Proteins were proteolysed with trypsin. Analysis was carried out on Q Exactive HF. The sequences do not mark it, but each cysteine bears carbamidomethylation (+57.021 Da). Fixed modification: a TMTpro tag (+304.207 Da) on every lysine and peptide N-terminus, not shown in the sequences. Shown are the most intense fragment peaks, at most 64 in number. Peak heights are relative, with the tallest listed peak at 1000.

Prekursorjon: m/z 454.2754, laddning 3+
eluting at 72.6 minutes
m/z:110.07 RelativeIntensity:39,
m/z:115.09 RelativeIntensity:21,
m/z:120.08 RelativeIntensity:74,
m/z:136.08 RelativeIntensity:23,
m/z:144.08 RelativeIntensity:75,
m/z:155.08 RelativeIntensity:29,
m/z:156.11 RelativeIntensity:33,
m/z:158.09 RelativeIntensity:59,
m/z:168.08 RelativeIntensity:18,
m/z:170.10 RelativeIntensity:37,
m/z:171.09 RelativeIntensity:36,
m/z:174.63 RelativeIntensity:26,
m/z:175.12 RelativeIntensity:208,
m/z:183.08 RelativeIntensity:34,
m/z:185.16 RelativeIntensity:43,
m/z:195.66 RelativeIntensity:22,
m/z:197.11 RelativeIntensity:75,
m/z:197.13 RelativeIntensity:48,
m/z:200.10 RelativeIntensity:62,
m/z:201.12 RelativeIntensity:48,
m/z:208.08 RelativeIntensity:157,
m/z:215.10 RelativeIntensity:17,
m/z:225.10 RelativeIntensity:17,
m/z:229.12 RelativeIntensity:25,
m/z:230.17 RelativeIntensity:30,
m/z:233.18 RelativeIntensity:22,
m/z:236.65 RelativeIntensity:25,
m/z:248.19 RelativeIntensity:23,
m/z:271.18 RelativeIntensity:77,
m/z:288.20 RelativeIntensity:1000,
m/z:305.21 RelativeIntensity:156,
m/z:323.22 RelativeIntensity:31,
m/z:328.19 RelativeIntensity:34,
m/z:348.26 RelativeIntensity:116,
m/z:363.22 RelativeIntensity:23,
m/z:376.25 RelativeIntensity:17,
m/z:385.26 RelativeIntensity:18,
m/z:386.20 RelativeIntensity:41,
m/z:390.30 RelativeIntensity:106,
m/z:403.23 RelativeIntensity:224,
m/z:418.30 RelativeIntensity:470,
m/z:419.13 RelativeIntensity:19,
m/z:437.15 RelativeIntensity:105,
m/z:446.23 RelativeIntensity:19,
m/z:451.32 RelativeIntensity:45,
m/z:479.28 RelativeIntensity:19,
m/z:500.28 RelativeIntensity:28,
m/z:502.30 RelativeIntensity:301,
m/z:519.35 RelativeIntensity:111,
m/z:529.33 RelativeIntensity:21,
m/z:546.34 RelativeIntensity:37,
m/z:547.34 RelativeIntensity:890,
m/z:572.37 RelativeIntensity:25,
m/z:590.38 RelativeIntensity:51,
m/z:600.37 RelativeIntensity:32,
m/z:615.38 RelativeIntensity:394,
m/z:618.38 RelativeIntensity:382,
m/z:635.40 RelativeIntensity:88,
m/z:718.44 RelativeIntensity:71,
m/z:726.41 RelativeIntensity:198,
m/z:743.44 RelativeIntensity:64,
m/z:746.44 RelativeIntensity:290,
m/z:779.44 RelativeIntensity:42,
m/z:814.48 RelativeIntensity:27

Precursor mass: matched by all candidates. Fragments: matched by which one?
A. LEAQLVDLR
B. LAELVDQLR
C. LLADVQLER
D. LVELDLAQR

A = LEAQLVDLR. Series b and y, matched ions: 11 for A, 5 for B, 2 for C and 2 for D.

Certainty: high
Peak labels:
| m/z | ion |
|---|---|
| 175.12 | y1+ |
| 288.20 | y2+ |
| 403.23 | y3+ |
| 502.30 | y4+ |
| 615.38 | y5+ |
| 743.44 | y6+ |
| 814.48 | y7+ |
| 418.30 | b1+ |
| 547.34 | b2+ |
| 618.38 | b3+ |
| 746.44 | b4+ |
| 158.09 | y1-NH3+ |
| 271.18 | y2-NH3+ |
| 386.20 | y3-NH3+ |
| 726.41 | y6-NH3+ |
| 363.22 | y6-H2O++ |
| 529.33 | b2-H2O+ |
| 600.37 | b3-H2O+ |
| 390.30 | a1+ |
| 519.35 | a2+ |
| 590.38 | a3+ |
| 718.44 | a4+ |
| 200.10 | int AQ |
| 201.12 | int DL-CO |
| 215.10 | int VD |
| 229.12 | int DL |
| 328.19 | int LVD |
| 305.21 | whole tag |